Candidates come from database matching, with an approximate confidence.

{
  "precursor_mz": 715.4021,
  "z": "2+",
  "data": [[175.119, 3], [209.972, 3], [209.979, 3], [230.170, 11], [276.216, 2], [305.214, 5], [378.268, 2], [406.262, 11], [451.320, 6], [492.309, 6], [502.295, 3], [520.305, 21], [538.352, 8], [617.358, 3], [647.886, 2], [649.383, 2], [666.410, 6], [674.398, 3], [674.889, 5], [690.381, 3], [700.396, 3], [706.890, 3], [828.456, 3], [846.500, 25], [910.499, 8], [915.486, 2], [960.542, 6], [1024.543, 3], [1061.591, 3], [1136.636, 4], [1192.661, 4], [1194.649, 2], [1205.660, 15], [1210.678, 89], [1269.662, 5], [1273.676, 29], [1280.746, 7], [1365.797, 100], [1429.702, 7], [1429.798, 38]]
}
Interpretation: (tmtpro)-TNPM(ox)QSK(tmtpro)
Confidence: 0.99
Chemical formula: C48[13C]14H106N12[15N]4O19S
Calculated monoisotopic mass: 1428.7892 Da
Matched intensity: 35%
Cleavages seen: 6 of 6
From protein: Alpha-sarcoglycan isoform X1 (SGCA, A0A9F2NVR6)
Measured neutral mass: 1428.790 Da
Residues whose order the peaks leave open: none
Annotation:
whole tag: 305.214
a1: 378.268
b1: 406.262
y1: 451.320
a2: 492.309
b2-H2O: 502.295
b2: 520.305
y2: 538.352
b3: 617.358
y3-NH3: 649.383
y3: 666.410
b4-CH4SO: 700.396
precursor-NH3(2+): 706.890
b5-CH4SO: 828.456
y5-CH4SO: 846.500
y5: 910.499
b6-CH4SO: 915.486
y6-CH4SO: 960.542
y6: 1024.543
precursor: 1429.798

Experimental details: Taxon: Python bivittatus. Digestion was done with trypsin. The data come from Q Exactive HF-X. Note that fragments of known charge are reported as if singly charged.